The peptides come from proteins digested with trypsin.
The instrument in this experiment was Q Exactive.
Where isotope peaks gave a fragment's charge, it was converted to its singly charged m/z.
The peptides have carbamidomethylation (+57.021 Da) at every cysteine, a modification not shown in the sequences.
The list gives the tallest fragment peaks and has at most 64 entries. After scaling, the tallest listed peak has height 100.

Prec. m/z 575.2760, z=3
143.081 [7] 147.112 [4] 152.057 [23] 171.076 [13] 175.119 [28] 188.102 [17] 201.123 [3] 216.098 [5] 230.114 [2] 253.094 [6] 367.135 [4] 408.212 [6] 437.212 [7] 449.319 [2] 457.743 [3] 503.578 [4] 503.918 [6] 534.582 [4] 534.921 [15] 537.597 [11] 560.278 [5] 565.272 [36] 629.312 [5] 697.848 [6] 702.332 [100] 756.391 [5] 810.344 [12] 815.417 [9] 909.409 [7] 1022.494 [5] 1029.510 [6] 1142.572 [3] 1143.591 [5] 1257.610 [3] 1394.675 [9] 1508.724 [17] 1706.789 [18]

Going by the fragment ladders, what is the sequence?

Charge 3+ and m/z 575.2760 put the neutral mass of the precursor at 1722.806 Da.

y ions, from the C-terminus, starting at water plus a proton (19.018):
y1 175.119: +156.101 = R
y3 437.212: +262.093 = a gap (could be D + F, or M + M, in either order)
y4 565.272: +128.060 = Q
y5 702.332: +137.060 = H
y6 815.417: +113.085 = L/I
y8 1029.510: +214.093 = a gap (could be D + V, in either order)
y10 1257.610: +228.100 = a gap (could be D + L/I, or E + V, or M + P, or N + N, in either order)
y11 1394.675: +137.065 = H
y ion 1508.724: +114.049 = tentatively N, or G + G
End of the y ladder to MH+: 215.09 = a gap (could be N + T, or Q + S, in either order)

With a proton (1.007) as the starting point, the b ladder from the N-terminus reads:
b2 216.098: +215.091 = a gap (could be N + T, or Q + S, in either order)
b ion 810.344: +594.246 = a stretch that the mass alone does not identify
b ion 909.409: +99.065 = V
b ion 1022.494: +113.085 = L/I

Given the precursor mass, the b ion at 810.344 and the y ion at 1029.510 break bonds that are 115.03 apart: D

Reading, N- to C-terminus: <gap 215.091><gap 114.049>H<gap 228.100>DVLHQ<gap 262.093>R (unresolved stretches are given as masses). Mass does not tell L from I, so L stands for either.

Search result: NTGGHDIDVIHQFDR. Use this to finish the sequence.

NT accounts for the 215.091 gap (calc. 215.091).
GG accounts for the 114.049 gap (calc. 114.043).
DI accounts for the 228.100 gap (calc. 228.111).
FD accounts for the 262.093 gap (calc. 262.095).
The peptide's calculated mass is 1722.807 Da.

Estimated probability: 99%
Fragment ions: 175.119 = y1 | 188.102 = a2 | 216.098 = b2 | 253.094 = HD internal | 367.135 = GGHD internal | 408.212 = y6 2+ | 437.212 = y3 | 457.743 = y7 2+ | 503.578 = y13 3+ | 565.272 = y4 | 629.312 = y10 2+ | 697.848 = y11 2+ | 702.332 = y5 | 810.344 = b8 | 815.417 = y6 | 909.409 = b9 | 1022.494 = b10 | 1029.510 = y8 | 1257.610 = y10 | 1394.675 = y11 | 1508.724 = y13